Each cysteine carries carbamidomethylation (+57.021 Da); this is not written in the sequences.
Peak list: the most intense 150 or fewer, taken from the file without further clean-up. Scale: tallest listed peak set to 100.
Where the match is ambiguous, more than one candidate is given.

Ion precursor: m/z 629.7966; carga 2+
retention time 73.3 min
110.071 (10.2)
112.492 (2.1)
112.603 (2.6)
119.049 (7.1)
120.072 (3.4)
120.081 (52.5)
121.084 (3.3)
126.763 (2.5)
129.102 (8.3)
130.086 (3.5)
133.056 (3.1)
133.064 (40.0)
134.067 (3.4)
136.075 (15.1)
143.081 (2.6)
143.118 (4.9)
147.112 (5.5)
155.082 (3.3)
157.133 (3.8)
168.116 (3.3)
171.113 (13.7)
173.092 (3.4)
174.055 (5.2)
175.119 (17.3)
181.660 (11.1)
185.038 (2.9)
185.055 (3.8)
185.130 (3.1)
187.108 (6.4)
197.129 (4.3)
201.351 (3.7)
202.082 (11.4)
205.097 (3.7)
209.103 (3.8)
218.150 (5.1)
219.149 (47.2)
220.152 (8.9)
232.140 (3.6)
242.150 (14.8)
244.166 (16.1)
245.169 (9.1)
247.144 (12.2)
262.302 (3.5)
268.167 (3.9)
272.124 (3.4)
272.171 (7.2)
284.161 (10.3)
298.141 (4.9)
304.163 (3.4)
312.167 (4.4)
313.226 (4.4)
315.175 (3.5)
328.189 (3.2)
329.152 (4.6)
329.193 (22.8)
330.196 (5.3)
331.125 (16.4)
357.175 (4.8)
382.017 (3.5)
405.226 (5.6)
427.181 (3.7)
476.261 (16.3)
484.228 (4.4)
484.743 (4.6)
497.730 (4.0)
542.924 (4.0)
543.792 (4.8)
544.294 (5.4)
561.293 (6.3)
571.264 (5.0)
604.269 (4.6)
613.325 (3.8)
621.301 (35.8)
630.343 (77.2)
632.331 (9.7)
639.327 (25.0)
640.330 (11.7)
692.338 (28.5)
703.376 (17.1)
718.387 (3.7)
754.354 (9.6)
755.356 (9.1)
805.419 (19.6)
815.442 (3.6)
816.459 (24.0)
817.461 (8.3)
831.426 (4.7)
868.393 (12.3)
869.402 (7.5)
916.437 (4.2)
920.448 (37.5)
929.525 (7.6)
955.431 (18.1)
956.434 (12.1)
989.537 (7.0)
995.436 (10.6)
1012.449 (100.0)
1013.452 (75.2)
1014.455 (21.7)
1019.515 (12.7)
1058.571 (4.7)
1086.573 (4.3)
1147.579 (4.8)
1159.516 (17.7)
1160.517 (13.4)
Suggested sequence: VFGSNDYFGPR (secure)
Chemical formula: C58H79N15O17 | Precursor mass error: +0.6 ppm | Share of listed intensity explained: 46% | Bond coverage: 10 of 10 | Protein's organism: Mycobacterium tuberculosis | Precursor neutral mass: 1257.579 Da | Peptide ends: one end was not made by the enzyme | Order taken from the database: none
Peak labels: y1 +R 175.119; y2 +P 272.171; y3 +G 329.193; y4 +F 476.261; y5 +Y 639.327; y6 +D 754.354; y7 +N 868.393; y8 +S 955.431; y9 +G 1012.449; y10 +F 1159.516; b2 +VF 247.144; b3 +G 304.163; y3-NH3 312.167; a2 219.149; internal-GP 155.082; internal-SN 202.082; internal-FG 205.097; immonium F 120.081; immonium Y 136.075; immonium F isotope 121.084; a2 isotope 220.152; y3 isotope 330.196; y5 isotope 640.330; y6 isotope 755.356; y7 isotope 869.402; y8 isotope 956.434; y9 isotope 1013.452; y9 2nd isotope 1014.455; y10 isotope 1160.517

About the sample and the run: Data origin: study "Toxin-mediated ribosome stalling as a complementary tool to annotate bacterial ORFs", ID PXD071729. Sample species: Mycobacterium tuberculosis H37Rv. Enzymatic digestion was performed using trypsin. The spectra were recorded on Orbitrap Eclipse.